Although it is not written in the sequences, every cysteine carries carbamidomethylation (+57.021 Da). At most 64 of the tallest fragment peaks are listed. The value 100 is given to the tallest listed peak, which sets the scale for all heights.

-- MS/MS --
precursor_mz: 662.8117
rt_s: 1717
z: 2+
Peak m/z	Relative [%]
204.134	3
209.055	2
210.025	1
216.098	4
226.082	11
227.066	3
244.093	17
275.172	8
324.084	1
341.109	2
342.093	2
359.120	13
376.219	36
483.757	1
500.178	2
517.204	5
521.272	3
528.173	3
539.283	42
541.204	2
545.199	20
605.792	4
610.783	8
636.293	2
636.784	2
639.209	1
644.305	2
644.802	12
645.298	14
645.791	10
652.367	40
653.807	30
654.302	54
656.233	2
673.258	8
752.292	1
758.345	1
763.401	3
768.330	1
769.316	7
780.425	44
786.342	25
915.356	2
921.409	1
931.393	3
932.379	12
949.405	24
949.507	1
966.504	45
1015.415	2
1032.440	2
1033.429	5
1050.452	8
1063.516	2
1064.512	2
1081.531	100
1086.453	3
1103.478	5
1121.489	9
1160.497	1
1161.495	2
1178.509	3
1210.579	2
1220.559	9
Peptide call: NEDWQLYTAGK [almost certain]
Mods: none
Molecular formula: C59H85N15O20
Mass error: -0.5 ppm
Backbone bonds with an ion: 10 of 10
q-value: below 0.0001
From protein: Probable malate:quinone oxidoreductase 2 (mqo2, P65424)
Residues: 386-396
Precursor neutral mass: 1323.609 Da
Assignments:
204.13	y2
216.10	a2
226.08	b2-18
227.07	b2-17
244.09	b2
275.17	y3
341.11	b3-18
342.09	b3-17
359.12	b3
376.22	y4
483.76	y8(2+)
517.20	a4
521.27	y5-18
528.17	b4-17
539.28	y5
545.20	b4
605.79	y10(2+)
652.37	y6
653.81	p-18(2+)
654.30	p-17(2+)
656.23	b5-17
673.26	b5
758.35	a6
763.40	y7-17
768.33	b6-18
769.32	b6-17
780.43	y7
786.34	b6
921.41	a7
931.39	b7-18
932.38	b7-17
949.41	b7
966.50	y8
1032.44	b8-18
1033.43	b8-17
1050.45	b8
1063.52	y9-18
1064.51	y9-17
1081.53	y9
1103.48	b9-18
1121.49	b9
1160.50	b10-18
1161.50	b10-17
1178.51	b10
1210.58	y10

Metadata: The origin of the sample is Staphylococcus aureus. Recorded for this sample: strain: USA300 JE2; material: cells; medium: tryptic soy agar with 100 mM MgCl2; time: 24 h growth; extract: streptavidin enrichment of probe-labelled proteins. The enzyme used for digestion was trypsin. For these measurements the instrument was LTQ Orbitrap and fragmentation was done by CID.